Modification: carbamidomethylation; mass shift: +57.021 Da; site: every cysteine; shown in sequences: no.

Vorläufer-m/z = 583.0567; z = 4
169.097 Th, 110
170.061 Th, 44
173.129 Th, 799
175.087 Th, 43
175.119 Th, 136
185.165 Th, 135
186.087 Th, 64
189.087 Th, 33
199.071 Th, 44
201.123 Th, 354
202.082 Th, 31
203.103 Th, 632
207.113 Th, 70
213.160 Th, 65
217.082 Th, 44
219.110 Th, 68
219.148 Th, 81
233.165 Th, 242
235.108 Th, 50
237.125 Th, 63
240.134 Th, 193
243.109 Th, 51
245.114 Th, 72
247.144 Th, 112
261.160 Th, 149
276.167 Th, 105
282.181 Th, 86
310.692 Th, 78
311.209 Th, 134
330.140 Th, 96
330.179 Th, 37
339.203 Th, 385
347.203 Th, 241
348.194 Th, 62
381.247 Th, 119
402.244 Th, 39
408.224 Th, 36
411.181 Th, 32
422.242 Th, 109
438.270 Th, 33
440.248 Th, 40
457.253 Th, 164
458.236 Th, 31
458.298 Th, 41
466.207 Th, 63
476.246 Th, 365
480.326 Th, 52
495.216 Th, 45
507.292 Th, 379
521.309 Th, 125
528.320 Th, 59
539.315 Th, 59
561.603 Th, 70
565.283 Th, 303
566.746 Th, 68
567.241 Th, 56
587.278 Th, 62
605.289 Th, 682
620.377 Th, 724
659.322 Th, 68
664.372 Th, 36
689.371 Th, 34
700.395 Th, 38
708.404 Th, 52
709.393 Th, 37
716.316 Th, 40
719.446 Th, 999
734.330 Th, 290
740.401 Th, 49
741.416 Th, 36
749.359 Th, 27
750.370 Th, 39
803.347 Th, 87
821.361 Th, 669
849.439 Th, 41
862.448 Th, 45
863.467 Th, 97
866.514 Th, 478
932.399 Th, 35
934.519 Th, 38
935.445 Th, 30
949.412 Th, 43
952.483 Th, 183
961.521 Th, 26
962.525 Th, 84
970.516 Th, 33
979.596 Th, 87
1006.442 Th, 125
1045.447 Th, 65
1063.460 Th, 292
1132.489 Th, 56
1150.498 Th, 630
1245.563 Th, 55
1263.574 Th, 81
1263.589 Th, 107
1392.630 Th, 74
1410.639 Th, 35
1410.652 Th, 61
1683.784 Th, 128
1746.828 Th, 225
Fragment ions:
169.10 internal PA
173.13 a2
175.12 y1
185.17 internal IV-28
186.09 internal GQ
189.09 internal SE-28
199.07 internal SE-18
201.12 b2
202.08 internal SGG
213.16 internal IV
217.08 internal SE
219.15 internal VF-28
233.17 internal FL-28
240.13 internal PAA
243.11 internal GGQ
247.14 internal VF
261.16 internal FL
276.17 y2
282.18 internal PAI
330.14 internal SGGQ
330.18 y3-17
339.20 internal VPAA
347.20 y3
381.25 internal VPAI
411.18 y7^2
422.24 b5-18
440.25 b5
458.24 y4-18
466.21 y8-18^2
476.25 y4
495.22 y9-17^2
507.29 internal PAAVPA
521.31 b6-18
528.32 internal PAIVF
539.32 b6
566.75 y11-18^2
567.24 y11-17^2
587.28 y5-18
605.29 y5
716.32 y6-18
734.33 y6
803.35 y7-18
821.36 y7
932.40 y8-17
949.41 y8
1006.44 y9
1045.45 y10-18
1063.46 y10
1132.49 y11-18
1150.50 y11
1245.56 y12-18
1263.57 y12
1392.63 y13-18
1410.65 y13
Leading candidate: TVPAAVPAIVFLSGGQSEEEATR
Certainty: 99%
Modifications: none
Theoretical neutral mass: 2328.1961 Da
Precursor mass error: +0.7 ppm
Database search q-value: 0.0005
Order not fixed by the main ion series: T1-V2, P3-A5, P7-V10

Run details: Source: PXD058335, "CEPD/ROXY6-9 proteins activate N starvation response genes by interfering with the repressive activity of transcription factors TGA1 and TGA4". The sample originates from Arabidopsis thaliana. Experimental condition: strain: Col-0; material: root; treatment: biotin 150 µM, 1 h; extract: streptavidin pull-down of biotinylated proteins. Proteins were subjected to digestion with trypsin. Spectrometer: Q Exactive HF. These are deconvoluted peaks, so an ion of higher charge, the precursor included, can appear at its 1+ m/z.